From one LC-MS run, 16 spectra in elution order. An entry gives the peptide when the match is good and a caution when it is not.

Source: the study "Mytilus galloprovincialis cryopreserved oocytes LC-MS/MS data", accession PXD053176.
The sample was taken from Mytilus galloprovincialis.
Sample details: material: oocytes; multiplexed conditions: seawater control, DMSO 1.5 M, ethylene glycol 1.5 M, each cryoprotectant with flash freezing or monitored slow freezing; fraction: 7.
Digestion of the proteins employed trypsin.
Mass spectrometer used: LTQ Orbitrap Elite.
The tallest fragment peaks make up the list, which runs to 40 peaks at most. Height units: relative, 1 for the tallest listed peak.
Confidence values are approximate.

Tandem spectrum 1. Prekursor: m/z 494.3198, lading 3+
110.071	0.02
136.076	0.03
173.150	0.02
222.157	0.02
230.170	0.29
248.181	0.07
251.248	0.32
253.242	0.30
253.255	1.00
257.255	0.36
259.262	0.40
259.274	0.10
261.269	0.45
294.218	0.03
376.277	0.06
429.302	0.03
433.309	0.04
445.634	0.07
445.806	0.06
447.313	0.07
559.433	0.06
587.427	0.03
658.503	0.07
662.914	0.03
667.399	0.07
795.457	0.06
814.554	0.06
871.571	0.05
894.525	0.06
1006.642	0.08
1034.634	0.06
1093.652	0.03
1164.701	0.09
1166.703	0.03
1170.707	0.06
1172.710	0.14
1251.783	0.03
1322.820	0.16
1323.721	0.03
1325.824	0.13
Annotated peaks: immonium Y 136.076, cleaved tag 230.170, b1++ 294.218, y1 376.277, y2-H2O 429.302, y2 447.313, a1 559.433, b1 587.427, a2 658.503, y4 667.399, y5 795.457, b3 814.554, b4 871.571, y6 894.525, a5 1006.642, b5 1034.634
Interpretation: (+229.16)-K(+229.16)VQGYAK(+229.16)
Assignment confidence: 90%
Alternative assignments: none in contention
Matched intensity: 22%
Bond coverage: 6 of 6

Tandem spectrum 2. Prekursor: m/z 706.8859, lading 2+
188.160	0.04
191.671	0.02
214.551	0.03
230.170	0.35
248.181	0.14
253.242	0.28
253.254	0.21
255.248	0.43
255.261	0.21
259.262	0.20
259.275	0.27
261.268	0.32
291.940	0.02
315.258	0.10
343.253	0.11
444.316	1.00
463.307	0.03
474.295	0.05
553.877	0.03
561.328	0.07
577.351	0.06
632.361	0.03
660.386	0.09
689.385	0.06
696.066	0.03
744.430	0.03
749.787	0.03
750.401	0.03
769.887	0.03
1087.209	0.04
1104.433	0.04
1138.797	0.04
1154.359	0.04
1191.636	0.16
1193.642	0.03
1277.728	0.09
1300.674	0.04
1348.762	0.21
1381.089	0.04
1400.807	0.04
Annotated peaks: cleaved tag 230.170, a1 315.258, b1 343.253, y2 463.307, b2 474.295, b3 561.328, y3 577.351, y4-CH4SO 660.386, b4 689.385
Interpretation: (+229.16)-LMSQM(+15.99)NSK(+229.16)
Assignment confidence: 90%
Alternative assignments: none in contention
Matched intensity: 18%
Bond coverage: 6 of 7

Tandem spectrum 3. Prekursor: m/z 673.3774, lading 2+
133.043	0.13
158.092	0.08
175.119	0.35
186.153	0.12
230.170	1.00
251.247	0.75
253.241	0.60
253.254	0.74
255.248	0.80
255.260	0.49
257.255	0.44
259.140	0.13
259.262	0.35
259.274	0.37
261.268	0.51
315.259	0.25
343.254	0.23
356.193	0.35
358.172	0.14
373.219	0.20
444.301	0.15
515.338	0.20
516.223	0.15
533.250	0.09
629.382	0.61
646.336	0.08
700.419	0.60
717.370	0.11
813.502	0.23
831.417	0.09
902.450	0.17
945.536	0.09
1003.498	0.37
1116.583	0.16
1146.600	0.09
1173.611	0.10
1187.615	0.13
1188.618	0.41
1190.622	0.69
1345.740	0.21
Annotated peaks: immonium C(cam) 133.043, y1-NH3 158.092, y1 175.119, cleaved tag 230.170, y2-NH3 259.140, a1 315.259, b1 343.254, y3-NH3 356.193, internal TANA 358.172, y3 373.219, b2 444.301, b3 515.338, y4-NH3 516.223, y4 533.250, b4 629.382, y5 646.336, b5 700.419, y6 717.370, b6 813.502, y7 831.417, y8 902.450, y9 1003.498, precursor 1345.740
Interpretation: (+229.16)-LTANALC(+57.02)PTR
Assignment confidence: 99%
Alternative assignments: none in contention
Matched intensity: 47%
Bond coverage: 8 of 9

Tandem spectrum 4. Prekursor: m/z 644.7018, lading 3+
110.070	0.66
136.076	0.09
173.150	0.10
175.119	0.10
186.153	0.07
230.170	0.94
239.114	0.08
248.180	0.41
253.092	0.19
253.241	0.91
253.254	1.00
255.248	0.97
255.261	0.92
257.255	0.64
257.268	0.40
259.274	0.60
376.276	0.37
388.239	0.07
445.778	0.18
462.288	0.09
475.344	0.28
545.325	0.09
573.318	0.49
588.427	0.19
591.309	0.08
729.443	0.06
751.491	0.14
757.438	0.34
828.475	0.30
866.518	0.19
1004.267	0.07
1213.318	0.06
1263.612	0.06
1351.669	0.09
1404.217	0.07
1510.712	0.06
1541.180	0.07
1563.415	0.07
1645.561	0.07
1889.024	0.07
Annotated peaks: immonium H 110.070, immonium Y 136.076, cleaved tag 230.170, y1 376.276, b2 388.239, y2 475.344, a4 545.325, b4 573.318, y3 588.427, b10++ 591.309, a6 729.443, y4 751.491, b6 757.438, b7 828.475, y5 866.518
Interpretation: (+229.16)-SAGQALATHDYIVK(+229.16)
Assignment confidence: 99%
Alternative assignments: none in contention
Matched intensity: 37%
Bond coverage: 9 of 13

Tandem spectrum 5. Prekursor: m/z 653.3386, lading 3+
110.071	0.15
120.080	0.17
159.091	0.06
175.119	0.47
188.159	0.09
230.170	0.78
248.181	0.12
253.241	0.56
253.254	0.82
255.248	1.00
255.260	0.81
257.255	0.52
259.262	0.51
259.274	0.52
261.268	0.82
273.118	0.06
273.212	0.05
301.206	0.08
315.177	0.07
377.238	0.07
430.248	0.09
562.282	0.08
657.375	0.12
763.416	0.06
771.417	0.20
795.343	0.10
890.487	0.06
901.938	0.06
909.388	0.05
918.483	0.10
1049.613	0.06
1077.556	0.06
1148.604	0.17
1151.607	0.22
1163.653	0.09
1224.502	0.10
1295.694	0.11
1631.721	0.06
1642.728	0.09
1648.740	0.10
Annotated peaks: immonium F 120.080, immonium W 159.091, y1 175.119, cleaved tag 230.170, y2-NH3 273.118, b1 377.238, y6 795.343, y7 909.388, b4 1049.613, b5 1163.653, y9 1224.502
Interpretation: (+229.16)-FK(+229.16)WENC(+57.02)MTIDR
Assignment confidence: 90%
Alternative assignments: none in contention
Matched intensity: 21%
Bond coverage: 5 of 10

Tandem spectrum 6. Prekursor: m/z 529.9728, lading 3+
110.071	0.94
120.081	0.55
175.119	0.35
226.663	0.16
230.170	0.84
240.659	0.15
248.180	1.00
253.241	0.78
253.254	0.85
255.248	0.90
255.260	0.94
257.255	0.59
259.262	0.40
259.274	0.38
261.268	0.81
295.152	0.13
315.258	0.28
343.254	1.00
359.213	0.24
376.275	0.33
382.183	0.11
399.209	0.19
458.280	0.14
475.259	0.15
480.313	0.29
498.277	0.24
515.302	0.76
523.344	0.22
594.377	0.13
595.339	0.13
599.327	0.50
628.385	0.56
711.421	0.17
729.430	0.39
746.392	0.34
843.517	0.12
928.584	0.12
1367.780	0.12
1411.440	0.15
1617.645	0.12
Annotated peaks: immonium H 110.071, immonium F 120.081, y1 175.119, cleaved tag 230.170, y2-NH3 295.152, b1 359.213, y3-NH3 382.183, y3 399.209, b2 458.280, y4 498.277, b3 515.302, y5 599.327, b4 628.385, b5-H2O 711.421, b5 729.430, y6 746.392
Interpretation: (+229.16)-EVGITLFTVSHR
Assignment confidence: 99%
Alternative assignments: none in contention
Matched intensity: 39%
Bond coverage: 10 of 11

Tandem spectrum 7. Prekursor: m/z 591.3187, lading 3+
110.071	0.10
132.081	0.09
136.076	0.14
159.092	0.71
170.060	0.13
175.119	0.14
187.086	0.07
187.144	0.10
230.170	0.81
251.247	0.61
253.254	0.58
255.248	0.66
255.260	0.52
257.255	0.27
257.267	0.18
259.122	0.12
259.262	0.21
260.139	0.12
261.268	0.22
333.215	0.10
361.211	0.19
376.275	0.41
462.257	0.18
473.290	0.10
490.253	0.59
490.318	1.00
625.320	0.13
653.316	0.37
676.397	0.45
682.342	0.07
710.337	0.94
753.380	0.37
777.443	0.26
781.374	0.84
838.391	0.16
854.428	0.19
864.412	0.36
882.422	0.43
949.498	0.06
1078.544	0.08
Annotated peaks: immonium Y 136.076, immonium W 159.092, cleaved tag 230.170, a1 333.215, b1 361.211, y1 376.275, a2 462.257, y2-NH3 473.290, b2 490.253, y2 490.318, a3 625.320, b3 653.316, y3 676.397, a4 682.342, b4 710.337, a5 753.380, y4 777.443, b5 781.374, a6 854.428, b6-H2O 864.412, b6 882.422, b8-H2O 1078.544
Interpretation: (+229.16)-MEYGATLTWNK(+229.16)
Assignment confidence: 99%
Alternative assignments: none in contention
Matched intensity: 67%
Bond coverage: 10 of 10

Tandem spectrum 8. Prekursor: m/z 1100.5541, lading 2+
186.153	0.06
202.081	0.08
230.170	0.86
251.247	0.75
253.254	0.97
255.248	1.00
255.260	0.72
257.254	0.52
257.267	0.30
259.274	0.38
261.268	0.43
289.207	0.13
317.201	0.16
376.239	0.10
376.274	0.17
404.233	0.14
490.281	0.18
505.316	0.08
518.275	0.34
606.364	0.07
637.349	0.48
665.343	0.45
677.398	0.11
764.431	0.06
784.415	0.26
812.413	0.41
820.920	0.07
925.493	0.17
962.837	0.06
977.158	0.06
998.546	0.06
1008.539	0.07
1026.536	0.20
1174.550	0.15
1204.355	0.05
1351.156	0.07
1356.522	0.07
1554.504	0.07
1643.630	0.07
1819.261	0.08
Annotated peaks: cleaved tag 230.170, a1 289.207, b1 317.201, a2 376.239, y1 376.274, b2 404.233, a3 490.281, y2 505.316, b3 518.275, y3 606.364, a4 637.349, b4 665.343, y4 677.398, y5 764.431, a5 784.415, b5 812.413, b6 925.493, a7 998.546, b7-H2O 1008.539, b7 1026.536, y8 1174.550
Interpretation: (+229.16)-SSNFFLTYSC(+57.02)SATEK(+229.16)
Assignment confidence: 99%
Alternative assignments: none in contention
Matched intensity: 44%
Bond coverage: 12 of 14

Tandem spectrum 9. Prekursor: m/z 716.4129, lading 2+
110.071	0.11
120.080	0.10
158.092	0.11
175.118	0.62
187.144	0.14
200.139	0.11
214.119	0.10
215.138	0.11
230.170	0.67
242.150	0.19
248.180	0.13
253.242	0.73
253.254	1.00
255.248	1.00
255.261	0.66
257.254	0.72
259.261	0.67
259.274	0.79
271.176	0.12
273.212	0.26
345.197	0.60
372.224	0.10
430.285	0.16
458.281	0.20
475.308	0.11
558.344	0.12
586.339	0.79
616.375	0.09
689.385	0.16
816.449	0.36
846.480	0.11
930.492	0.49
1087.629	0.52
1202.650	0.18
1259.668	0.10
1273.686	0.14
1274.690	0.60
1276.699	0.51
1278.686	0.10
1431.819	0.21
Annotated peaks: y1-NH3 158.092, y1 175.118, cleaved tag 230.170, y2-NH3 271.176, b1 345.197, y3-NH3 372.224, a2 430.285, b2 458.281, a3 558.344, b3 586.339, y5 616.375, b5 816.449, y7 846.480, b6 930.492, y9 1087.629, precursor 1431.819
Interpretation: (+229.16)-DLQMVNITLR
Assignment confidence: 99%
Alternative assignments: none in contention
Matched intensity: 38%
Bond coverage: 6 of 9

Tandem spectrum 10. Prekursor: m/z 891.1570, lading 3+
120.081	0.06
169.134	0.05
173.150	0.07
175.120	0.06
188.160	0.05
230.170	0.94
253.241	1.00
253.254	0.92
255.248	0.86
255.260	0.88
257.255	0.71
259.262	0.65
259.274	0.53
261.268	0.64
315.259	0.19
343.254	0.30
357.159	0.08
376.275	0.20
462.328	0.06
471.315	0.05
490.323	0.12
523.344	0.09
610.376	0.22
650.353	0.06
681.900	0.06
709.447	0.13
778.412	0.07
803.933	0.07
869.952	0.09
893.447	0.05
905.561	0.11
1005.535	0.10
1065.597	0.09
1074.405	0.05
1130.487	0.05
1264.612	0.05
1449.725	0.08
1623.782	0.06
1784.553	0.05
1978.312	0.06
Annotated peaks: immonium F 120.081, cleaved tag 230.170, a1 315.259, b1 343.254, y1 376.275, a2 462.328, b2 490.323, y2 523.344, y3 610.376, b3 650.353, b7++ 681.900, y4 709.447, b4 778.412, b9++ 803.933, y6 905.561, b6 1005.535, y7 1065.597
Interpretation: (+229.16)-LFC(+57.02)QNIK(+229.16)EDC(+57.02)PVVSFK(+229.16)
Assignment confidence: 99%
Alternative assignments: none in contention
Matched intensity: 29%
Bond coverage: 12 of 15

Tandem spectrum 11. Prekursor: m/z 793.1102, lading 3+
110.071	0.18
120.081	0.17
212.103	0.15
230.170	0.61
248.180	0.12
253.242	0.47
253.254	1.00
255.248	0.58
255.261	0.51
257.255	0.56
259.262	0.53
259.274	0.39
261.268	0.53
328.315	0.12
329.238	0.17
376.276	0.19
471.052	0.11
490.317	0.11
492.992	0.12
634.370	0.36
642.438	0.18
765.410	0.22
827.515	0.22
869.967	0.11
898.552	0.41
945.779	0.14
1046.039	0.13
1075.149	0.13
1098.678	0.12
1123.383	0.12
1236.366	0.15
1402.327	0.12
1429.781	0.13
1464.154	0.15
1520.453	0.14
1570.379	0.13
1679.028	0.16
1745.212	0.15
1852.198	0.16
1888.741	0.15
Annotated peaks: cleaved tag 230.170, b1 329.238, y1 376.276, y3 490.317, y5 634.370, b4 642.438, y6 765.410, b6 827.515, b7 898.552
Interpretation: (+229.16)-VVTLQGALIDQSGTMSGGGK(+229.16)
Assignment confidence: 90%
Alternative assignments: none in contention
Matched intensity: 24%
Bond coverage: 8 of 19

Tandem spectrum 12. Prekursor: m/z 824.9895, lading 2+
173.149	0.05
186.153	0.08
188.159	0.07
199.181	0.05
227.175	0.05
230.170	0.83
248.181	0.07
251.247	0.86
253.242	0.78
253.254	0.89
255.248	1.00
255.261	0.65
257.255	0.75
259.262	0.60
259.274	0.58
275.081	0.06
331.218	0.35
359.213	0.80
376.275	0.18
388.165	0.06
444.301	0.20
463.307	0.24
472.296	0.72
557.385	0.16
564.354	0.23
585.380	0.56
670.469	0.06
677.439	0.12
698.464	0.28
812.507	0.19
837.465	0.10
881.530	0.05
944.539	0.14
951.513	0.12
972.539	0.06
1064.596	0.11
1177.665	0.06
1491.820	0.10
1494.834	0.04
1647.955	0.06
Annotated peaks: cleaved tag 230.170, a1 331.218, b1 359.213, y1 376.275, internal LNC(+57.02) 388.165, a2 444.301, y2 463.307, b2 472.296, a3 557.385, y3 564.354, b3 585.380, a4 670.469, y4 677.439, b4 698.464, b5 812.507, y5 837.465, a6 944.539, y6 951.513, b6 972.539, y7 1064.596
Interpretation: (+229.16)-ELLLNC(+57.02)LTSK(+229.16)
Assignment confidence: 99%
Alternative assignments: none in contention
Matched intensity: 45%
Bond coverage: 9 of 9

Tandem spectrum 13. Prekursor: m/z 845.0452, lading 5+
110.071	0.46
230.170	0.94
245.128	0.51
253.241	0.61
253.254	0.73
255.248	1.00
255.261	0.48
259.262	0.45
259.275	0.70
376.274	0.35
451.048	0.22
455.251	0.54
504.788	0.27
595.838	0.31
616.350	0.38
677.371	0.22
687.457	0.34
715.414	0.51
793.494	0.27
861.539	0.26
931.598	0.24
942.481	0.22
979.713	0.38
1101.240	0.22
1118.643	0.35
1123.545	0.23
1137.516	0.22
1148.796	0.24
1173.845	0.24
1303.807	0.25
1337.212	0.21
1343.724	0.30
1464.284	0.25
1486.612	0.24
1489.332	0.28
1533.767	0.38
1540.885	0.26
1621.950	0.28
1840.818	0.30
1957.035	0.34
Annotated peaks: immonium H 110.071, cleaved tag 230.170, y1 376.274, b7++ 455.251, b8++ 504.788, b10-H2O++ 595.838, b4 616.350, b11-H2O++ 677.371, y4 687.457, b5 715.414, y8 1118.643
Interpretation: (+229.16)-VTADVHGVISYVPVPFTPPNVDGC(+57.02)QHSGLTC(+57.02)PLTK(+229.16)
Assignment confidence: 60%
Alternative assignments: another sequence or form, probability 40%

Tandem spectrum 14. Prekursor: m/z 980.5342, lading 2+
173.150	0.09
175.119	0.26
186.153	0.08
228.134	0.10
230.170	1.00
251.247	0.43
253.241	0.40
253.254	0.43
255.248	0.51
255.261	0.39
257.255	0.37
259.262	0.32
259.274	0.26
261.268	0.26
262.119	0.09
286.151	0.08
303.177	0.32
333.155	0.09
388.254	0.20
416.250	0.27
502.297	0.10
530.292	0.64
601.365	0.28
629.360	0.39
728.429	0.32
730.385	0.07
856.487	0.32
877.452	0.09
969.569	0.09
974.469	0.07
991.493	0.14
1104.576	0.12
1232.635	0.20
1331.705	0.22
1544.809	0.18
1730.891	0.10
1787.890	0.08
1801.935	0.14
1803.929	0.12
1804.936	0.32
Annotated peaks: y1 175.119, internal VQ 228.134, cleaved tag 230.170, internal NF 262.119, y2-NH3 286.151, y2 303.177, internal FGQ 333.155, a1 388.254, b1 416.250, a2 502.297, b2 530.292, a3 601.365, b3 629.360, b4 728.429, y6 730.385, b5 856.487, y7 877.452, b6 969.569, y8-NH3 974.469, y8 991.493, y9 1104.576, y10 1232.635, y11 1331.705, y13 1544.809
Interpretation: (+229.16)-WNVVQINFGQIEQR
Assignment confidence: 99%
Alternative assignments: none in contention
Matched intensity: 57%
Bond coverage: 10 of 13

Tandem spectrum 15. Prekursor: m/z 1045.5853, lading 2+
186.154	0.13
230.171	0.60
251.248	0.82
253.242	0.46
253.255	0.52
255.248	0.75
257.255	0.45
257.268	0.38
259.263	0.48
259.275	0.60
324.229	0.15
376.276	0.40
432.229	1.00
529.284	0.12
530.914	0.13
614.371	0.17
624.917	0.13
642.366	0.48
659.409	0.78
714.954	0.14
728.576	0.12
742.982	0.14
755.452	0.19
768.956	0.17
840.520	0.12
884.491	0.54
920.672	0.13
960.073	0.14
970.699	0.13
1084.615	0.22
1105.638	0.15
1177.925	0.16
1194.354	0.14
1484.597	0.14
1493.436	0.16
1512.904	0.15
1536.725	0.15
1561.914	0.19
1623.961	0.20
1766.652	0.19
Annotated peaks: cleaved tag 230.171, internal PLL 324.229, y1 376.276, b2 432.229, b3 529.284, a4 614.371, b4 642.366, y3 659.409, b5 755.452, b6 884.491, b8 1084.615, y11 1561.914
Interpretation: (+229.16)-SDPLLEISM(+15.99)ISPWK(+229.16)
Assignment confidence: 99%
Alternative assignments: none in contention
Matched intensity: 40%
Bond coverage: 8 of 13

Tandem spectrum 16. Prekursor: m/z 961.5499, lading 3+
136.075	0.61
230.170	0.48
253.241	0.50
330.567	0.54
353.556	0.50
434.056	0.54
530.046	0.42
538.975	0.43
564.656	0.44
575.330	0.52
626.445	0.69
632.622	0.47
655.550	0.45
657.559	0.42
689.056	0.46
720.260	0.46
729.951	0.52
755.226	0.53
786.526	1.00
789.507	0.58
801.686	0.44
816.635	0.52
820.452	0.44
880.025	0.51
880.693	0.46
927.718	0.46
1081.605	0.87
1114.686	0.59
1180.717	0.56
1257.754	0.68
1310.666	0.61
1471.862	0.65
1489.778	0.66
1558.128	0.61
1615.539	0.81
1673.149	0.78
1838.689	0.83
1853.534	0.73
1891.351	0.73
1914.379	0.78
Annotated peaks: immonium Y 136.075, cleaved tag 230.170, y8++ 575.330, b4 626.445, y5 786.526, b5 789.507, b7 1081.605
Interpretation: (+229.16)-VIALYYEVPASLANDTFPVTLK(+229.16)
Assignment confidence: 60%
Alternative assignments: another sequence or form, probability 40%